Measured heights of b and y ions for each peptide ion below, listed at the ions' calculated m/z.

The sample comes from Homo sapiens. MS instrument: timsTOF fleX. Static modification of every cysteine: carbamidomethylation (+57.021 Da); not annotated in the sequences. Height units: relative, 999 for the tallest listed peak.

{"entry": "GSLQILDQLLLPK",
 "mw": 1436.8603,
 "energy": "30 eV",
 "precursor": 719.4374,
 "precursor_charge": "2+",
 "mzs": [244.17,357.25,386.20,470.33,499.29,583.42,612.37,826.50,855.46,939.59,968.54,1052.67,1081.63,1180.73,1194.71],
 "intensities": [923,533,652,643,762,770,483,999,584,821,432,186,550,76,195],
 "ann": ["y2","y3","b4","y4","b5","y5","b6","y7","b8","y8","b9","y9","b10","y10","b11"]}

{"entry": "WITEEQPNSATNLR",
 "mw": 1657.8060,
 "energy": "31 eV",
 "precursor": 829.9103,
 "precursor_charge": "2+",
 "mzs": [530.26,659.30,787.36,872.46,1085.49,1359.65],
 "intensities": [413,999,333,693,453,546],
 "ann": ["b4","b5","b6","y8","b9","y12"]}

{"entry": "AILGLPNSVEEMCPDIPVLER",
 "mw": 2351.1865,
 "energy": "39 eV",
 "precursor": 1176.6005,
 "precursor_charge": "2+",
 "mzs": [417.25,468.32,613.37,865.51,938.53,994.56,1098.56],
 "intensities": [999,657,539,315,776,250,315],
 "ann": ["y3","b5","y5","b9","y8","b10","y9"]}

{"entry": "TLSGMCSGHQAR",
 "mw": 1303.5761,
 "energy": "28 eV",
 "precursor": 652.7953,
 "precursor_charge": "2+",
 "mzs": [359.19,490.23,511.27,568.30,650.26,655.33,794.32,815.36,931.38,946.40,1003.42,1090.45],
 "intensities": [999,333,908,555,555,504,212,545,222,605,565,333],
 "ann": ["b4","b5","y4","y5","b6","y6","b8","y7","b9","y8","y9","y10"]}